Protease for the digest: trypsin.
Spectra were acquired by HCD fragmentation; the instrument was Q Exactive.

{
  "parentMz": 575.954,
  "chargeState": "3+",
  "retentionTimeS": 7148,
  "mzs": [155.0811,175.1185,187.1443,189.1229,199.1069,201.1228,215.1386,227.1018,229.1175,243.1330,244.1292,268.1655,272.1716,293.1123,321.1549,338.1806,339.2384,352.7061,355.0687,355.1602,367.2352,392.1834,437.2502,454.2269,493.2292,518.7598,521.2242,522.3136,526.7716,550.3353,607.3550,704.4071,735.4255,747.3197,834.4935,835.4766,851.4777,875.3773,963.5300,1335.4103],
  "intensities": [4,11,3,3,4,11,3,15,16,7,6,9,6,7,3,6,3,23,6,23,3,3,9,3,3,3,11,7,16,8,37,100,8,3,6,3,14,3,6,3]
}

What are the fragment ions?
175.1185 (y1), 338.1806 (y2), 437.2502 (y3), 550.3353 (y4), 607.3550 (y5), 704.4071 (y6), 352.7061 (y6++), 851.4777 (y7), 229.1175 (b2), 392.1834 (b3), 521.2242 (b4), 747.3197 (b6), 875.3773 (b7), 321.1549 (y2-NH3), 201.1228 (a2), 493.2292 (a4), 155.0811 (internal PG), 199.1069 (internal EP-CO), 227.1018 (internal EP), 268.1655 (internal PGL), 293.1123 (internal EY), 355.1602 (internal PEQ), 367.2352 (internal PGLV)

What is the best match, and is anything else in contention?
VEYEPEQFPGLVYR (confidence 99%)

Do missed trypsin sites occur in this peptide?
None were missed.

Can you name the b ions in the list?
b2, b3, b4, b6 and b7.

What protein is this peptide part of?
TATA-box-binding protein (tbp, Q978J5, Thermoplasma volcanium), residues 127 to 140; the same sequence is also encoded elsewhere (other genes: 5).

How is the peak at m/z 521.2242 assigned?
For m/z 521.2242, the assignment is b4: the first 4 residues (VEYE), charge 1+.